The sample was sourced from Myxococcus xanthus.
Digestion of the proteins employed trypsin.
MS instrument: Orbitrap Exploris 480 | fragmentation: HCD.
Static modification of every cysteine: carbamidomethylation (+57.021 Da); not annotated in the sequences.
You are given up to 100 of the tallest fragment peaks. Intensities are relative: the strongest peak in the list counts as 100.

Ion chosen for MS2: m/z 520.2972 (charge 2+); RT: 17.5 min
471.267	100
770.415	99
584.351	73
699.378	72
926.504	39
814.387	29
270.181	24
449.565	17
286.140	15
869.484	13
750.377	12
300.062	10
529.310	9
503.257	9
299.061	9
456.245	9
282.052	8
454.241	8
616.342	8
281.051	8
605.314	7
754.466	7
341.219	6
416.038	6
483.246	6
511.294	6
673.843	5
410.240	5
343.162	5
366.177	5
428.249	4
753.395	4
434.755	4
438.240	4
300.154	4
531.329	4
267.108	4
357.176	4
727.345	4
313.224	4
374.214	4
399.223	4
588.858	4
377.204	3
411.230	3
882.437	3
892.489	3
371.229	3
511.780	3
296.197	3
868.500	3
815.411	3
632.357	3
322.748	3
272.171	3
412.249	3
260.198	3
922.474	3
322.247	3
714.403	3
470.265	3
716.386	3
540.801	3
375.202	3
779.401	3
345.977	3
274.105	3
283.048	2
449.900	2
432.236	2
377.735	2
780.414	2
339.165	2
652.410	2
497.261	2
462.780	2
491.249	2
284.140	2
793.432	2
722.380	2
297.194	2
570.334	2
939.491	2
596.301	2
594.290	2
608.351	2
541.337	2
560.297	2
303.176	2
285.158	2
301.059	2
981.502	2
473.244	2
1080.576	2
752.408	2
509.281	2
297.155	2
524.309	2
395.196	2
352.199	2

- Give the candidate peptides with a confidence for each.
  LGVADLPAQR (confidence 99%)

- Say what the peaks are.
  303.176 → y2
374.214 → y3
471.267 → y4
584.351 → y5
699.378 → y6
770.415 → y7
869.484 → y8
926.504 → y9
270.181 → b3
341.219 → b4
456.245 → b5
454.241 → y4-NH3
752.408 → y7-H2O
753.395 → y7-NH3
313.224 → a4
428.249 → a5
511.294 → parent-H2O++
511.780 → parent-NH3++
286.140 → internal VAD
297.155 → internal PAQ
300.154 → internal ADL
343.162 → internal GVAD
399.223 → internal VADL
410.240 → internal LPAQ
Probably mixed in: LTHEVVEHLQEAR [z=3] - b3 352.199, y4 503.257, y5 616.342, y7 882.437, y9 1080.576